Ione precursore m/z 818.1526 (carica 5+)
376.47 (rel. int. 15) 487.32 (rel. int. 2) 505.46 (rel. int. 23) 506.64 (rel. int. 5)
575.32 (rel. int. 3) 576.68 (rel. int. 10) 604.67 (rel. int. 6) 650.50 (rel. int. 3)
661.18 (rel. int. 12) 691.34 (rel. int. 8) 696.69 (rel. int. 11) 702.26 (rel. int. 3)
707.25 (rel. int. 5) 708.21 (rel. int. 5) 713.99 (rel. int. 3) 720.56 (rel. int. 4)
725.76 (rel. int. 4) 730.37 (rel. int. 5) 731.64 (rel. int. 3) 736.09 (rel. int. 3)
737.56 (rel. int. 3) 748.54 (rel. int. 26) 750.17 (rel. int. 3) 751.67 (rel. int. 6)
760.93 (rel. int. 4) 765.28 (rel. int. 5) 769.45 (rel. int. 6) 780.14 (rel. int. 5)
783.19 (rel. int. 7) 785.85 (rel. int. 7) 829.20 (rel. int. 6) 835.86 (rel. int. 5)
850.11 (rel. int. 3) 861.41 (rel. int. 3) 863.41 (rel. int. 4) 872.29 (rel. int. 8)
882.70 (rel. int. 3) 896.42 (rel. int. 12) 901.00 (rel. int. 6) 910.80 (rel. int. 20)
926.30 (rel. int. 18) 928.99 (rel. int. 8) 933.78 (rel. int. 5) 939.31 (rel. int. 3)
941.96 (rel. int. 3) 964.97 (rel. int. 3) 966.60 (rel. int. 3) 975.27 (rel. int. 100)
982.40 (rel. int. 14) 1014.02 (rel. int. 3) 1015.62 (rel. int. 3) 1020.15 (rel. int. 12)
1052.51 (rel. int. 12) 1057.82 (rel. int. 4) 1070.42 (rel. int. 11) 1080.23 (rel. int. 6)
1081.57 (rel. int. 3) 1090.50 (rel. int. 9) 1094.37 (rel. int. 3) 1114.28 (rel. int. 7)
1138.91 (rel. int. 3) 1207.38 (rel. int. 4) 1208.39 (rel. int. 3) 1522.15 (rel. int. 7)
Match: (tmt)-LDDAHS(ph)LGS(ph)GAGEGYEPIS(ph)DDELDEILAGDAEK(tmt)
How sure: good, 85%
Lower-ranked matches: another sequence or form (speculative, 15%)
Modified residues: a TMT 6/10/11-plex tag on the N-terminus, phosphorylation on S6, phosphorylation on S9, phosphorylation on S19 and a TMT 6/10/11-plex tag on K33; Molecular formula: C158[13C]8H261N38[15N]2O73P3; Theoretical neutral mass: 4085.7363 Da; Share of listed intensity explained: 48%; Bonds covered: 8 of 32; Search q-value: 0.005; Protein's organism: Homo sapiens; Precursor neutral mass: 4085.727 Da; Residues whose order the peaks leave open: L1-G12, E13-Y15, P17-I18, S19-A28, G29-D30
Ion assignments:
ion	m/z
y1	376.47
y2	505.46
y2 isotope	506.64
y3	576.68
b12(2+)	736.09
y5	748.54
b13-98(2+)	751.67
b14-98(2+)	780.14
b15-98(2+)	861.41
b15(2+)	910.80
b16-98(2+)	926.30
b16(2+)	975.27
y17(2+)	1070.42
b18(2+)	1080.23

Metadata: Sample species: Homo sapiens. Conditions of this sample: strain: HEK293T; material: cells; extract: phosphopeptide enrichment (Fe-NTA); fraction: 3. The protein sample was treated with trypsin for digestion. Peptides were fragmented with CID and the spectra were recorded on Orbitrap Fusion Lumos. Fragment m/z values are accurate only to about 0.5.